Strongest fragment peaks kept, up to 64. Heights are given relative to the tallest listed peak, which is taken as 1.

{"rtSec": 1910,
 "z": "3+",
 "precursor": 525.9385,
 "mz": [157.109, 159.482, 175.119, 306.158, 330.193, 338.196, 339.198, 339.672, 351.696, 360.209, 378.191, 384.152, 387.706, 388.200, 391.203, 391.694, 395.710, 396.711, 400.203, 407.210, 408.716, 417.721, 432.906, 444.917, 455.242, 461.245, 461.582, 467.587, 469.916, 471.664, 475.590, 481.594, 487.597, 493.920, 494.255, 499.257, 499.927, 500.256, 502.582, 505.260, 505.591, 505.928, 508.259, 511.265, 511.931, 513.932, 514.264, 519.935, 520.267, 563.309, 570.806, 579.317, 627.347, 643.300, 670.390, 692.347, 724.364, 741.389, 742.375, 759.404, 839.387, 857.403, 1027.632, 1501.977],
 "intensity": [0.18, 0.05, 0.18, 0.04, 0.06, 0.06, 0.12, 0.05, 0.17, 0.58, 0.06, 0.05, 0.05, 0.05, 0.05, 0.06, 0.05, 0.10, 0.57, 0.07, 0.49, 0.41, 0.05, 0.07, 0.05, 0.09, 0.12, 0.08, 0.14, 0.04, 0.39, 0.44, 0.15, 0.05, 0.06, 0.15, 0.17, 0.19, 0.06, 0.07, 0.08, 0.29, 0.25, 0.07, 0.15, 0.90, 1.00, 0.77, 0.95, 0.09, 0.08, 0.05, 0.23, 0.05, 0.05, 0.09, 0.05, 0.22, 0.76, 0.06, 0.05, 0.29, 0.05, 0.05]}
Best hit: DERIIDDRRTMR, probability 99%
Elemental formula: C62H110N24O22S | Bonds covered: 9 of 11 | Protein's organism: Trichoplusia ni | Neutral mass: 1574.794 Da | Residues the ladder does not order: E2-I4
Ion assignments:
| m/z | ion |
|---|---|
| 157.109 | y1-H2O |
| 175.119 | y1 |
| 306.158 | y2 |
| 351.696 | y5-NH3²⁺ |
| 360.209 | y5²⁺ |
| 384.152 | b3-NH3 |
| 407.210 | y3 |
| 408.716 | y6-H2O²⁺ |
| 417.721 | y6²⁺ |
| 487.597 | y11³⁺ |
| 514.264 | b4 |
| 519.935 | precursor-H2O³⁺ |
| 520.267 | precursor-NH3³⁺ |
| 563.309 | y4 |
| 579.317 | y9-H2O²⁺ |
| 627.347 | b5 |
| 692.347 | b11-H2O²⁺ |
| 724.364 | b6-H2O |
| 742.375 | b6 |
| 839.387 | b7-H2O |
| 857.403 | b7 |

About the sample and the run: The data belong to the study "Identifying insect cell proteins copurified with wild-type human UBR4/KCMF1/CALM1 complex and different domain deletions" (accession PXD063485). Species of origin: Trichoplusia ni. Recorded for this sample: strain: High Five cells; material: purified recombinant human UBR4/KCMF1/CALM1 complex with copurified insect proteins; extract: HisTrap affinity and size-exclusion purification. Proteins were digested with Asp-N. Mass spectrometer Orbitrap Exploris 480, fragmentation HCD.